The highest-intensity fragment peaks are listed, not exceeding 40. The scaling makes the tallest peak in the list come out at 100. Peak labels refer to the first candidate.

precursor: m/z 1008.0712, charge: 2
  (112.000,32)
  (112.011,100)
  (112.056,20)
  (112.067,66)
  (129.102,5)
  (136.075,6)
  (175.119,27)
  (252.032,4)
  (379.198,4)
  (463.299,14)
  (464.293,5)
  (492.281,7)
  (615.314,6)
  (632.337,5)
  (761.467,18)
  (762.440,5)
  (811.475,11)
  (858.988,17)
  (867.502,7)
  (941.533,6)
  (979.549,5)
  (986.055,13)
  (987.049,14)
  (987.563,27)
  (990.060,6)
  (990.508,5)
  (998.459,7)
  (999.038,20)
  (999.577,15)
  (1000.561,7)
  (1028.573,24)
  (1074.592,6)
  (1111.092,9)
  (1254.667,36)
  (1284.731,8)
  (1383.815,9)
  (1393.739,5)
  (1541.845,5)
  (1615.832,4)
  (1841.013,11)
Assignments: 175.119 -> y(1) +R; 632.337 -> y(6); 941.533 -> y(9) +PIV; 1028.573 -> y(10) +S; 1254.667 -> y(12) +PE; 867.502 -> y(16) 2+; 379.198 -> b(4); 492.281 -> b(5) +L; 761.467 -> b(7) +LR; 987.563 -> b(9) +PE; 1074.592 -> b(10) +S; 1284.731 -> b(12) +PI; 1841.013 -> b(18); 615.314 -> y(6)-NH3; 1393.739 -> y(13)-NH3; 858.988 -> y(16)-NH3 2+
Peptide: (pyro)-QAVPLLRPESPIVGTGLER
How sure: very strong
Could also be: none
Mods: cyclisation to pyroglutamate on the N-terminus | Monoisotopic mass: 2014.1211 Da | Intensity explained: 36% | Bonds covered: 9 of 18 | Protein: DNA-directed RNA polymerase subunit beta (rpoB, F0RA30) | Protein's organism: Cellulophaga lytica | Order not fixed by the main ion series: Q1-V3, L6-R7, P8-E9, P11-I12, G14-E18

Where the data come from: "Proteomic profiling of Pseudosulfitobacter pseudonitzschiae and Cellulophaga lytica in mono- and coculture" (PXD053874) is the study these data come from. Species listed for the study: Cellulophaga lytica and Pseudosulfitobacter pseudonitzschiae. Sample details: material: cells from agar colonies; medium: RMAR agar (1.2% agar). Digestion: trypsin. Setup: Orbitrap Exploris 480, HCD.